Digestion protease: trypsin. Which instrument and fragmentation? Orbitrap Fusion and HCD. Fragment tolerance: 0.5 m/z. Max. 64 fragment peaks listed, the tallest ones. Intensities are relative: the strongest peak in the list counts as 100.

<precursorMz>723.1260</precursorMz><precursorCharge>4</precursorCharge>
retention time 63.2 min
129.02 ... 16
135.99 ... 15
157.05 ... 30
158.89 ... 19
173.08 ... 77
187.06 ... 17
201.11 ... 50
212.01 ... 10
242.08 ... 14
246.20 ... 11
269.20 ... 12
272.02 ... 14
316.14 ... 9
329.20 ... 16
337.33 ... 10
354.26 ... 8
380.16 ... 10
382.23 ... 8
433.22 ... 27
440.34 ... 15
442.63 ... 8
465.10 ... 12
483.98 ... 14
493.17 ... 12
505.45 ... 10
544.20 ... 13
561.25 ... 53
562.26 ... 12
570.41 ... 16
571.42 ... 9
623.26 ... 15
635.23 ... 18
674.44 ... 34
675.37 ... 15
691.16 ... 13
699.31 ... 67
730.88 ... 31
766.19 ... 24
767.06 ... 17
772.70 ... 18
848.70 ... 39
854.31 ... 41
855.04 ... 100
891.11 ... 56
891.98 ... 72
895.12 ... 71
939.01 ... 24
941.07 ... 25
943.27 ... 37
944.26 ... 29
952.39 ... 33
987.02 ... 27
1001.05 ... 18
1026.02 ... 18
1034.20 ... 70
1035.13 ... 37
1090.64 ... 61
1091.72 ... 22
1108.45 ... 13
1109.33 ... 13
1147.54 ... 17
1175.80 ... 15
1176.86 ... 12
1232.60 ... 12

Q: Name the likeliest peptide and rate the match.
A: TVQPNGLLGEEHVREVATDGLLQGNSR
Certainty: near certain, 99%

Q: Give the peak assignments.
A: y1-H2O (157.05); a2 (173.08); b2 (201.11); b3 (329.20); y4 (433.22); y5-NH3 (544.20); y5 (561.25); y5 iso1 (562.26); y6 (674.44); y6 iso1 (675.37); b14++ (766.19); y17++ (941.07); y19++ (1034.20); y20++ (1090.64); b21++ (1108.45); y21++ (1147.54); y22++ (1175.80); y23++ (1232.60)